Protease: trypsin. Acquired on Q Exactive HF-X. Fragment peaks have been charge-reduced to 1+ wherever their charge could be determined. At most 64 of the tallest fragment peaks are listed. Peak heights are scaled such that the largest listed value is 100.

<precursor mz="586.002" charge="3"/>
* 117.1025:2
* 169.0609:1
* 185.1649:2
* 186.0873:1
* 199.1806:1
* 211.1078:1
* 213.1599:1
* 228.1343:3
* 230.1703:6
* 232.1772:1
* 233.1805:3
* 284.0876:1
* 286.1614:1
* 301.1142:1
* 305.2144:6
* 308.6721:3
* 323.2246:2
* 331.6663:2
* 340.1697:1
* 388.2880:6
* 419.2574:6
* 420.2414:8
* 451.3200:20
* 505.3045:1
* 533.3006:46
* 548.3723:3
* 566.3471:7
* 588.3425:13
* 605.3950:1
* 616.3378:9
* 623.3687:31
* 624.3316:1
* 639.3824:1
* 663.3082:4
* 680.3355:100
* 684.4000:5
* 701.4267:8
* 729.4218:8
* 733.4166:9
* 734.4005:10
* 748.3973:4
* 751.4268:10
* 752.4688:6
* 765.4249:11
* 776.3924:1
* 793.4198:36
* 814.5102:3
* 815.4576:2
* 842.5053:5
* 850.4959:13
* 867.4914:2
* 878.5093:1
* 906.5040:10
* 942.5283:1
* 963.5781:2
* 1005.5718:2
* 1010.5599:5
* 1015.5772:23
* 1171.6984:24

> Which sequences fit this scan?
(tmtpro)-NNM(ox)IIVQGDK(tmtpro)
Probability correct: 99%

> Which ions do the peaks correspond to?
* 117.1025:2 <?>
* 169.0609:1 <?>
* 185.1649:2 <int(IV-CO)>
* 186.0873:1 <int(QG)>
* 199.1806:1 <?>
* 211.1078:1 <?>
* 213.1599:1 <int(IV)>
* 228.1343:3 <int(VQ)>
* 230.1703:6 <?>
* 232.1772:1 <?>
* 233.1805:3 <?>
* 284.0876:1 <?>
* 286.1614:1 <?>
* 301.1142:1 <int(QGD)>
* 305.2144:6 <cleaved tag>
* 308.6721:3 <?>
* 323.2246:2 <?>
* 331.6663:2 <?>
* 340.1697:1 <?>
* 388.2880:6 <?>
* 419.2574:6 <b1+>
* 420.2414:8 <?>
* 451.3200:20 <y1+>
* 505.3045:1 <a2+>
* 533.3006:46 <b2+>
* 548.3723:3 <?>
* 566.3471:7 <y2+>
* 588.3425:13 <?>
* 605.3950:1 <?>
* 616.3378:9 <b3-CH4SO+>
* 623.3687:31 <y3+>
* 624.3316:1 <?>
* 639.3824:1 <?>
* 663.3082:4 <b3-NH3+>
* 680.3355:100 <b3+>
* 684.4000:5 <?>
* 701.4267:8 <?>
* 729.4218:8 <b4-CH4SO+>
* 733.4166:9 <y4-H2O+>
* 734.4005:10 <y4-NH3+>
* 748.3973:4 <?>
* 751.4268:10 <y4+>
* 752.4688:6 <?>
* 765.4249:11 <a4+>
* 776.3924:1 <b4-NH3+>
* 793.4198:36 <b4+>
* 814.5102:3 <?>
* 815.4576:2 <?>
* 842.5053:5 <b5-CH4SO+>
* 850.4959:13 <y5+>
* 867.4914:2 <?>
* 878.5093:1 <a5+>
* 906.5040:10 <b5+>
* 942.5283:1 <?>
* 963.5781:2 <y6+>
* 1005.5718:2 <b6+>
* 1010.5599:5 <?>
* 1015.5772:23 <?>
* 1171.6984:24 <?>

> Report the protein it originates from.
Titin (TTN, A0A9F5I8Y1), residues 12239 to 12248.

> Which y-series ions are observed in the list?
y1, y2, y3, y4, y5 and y6.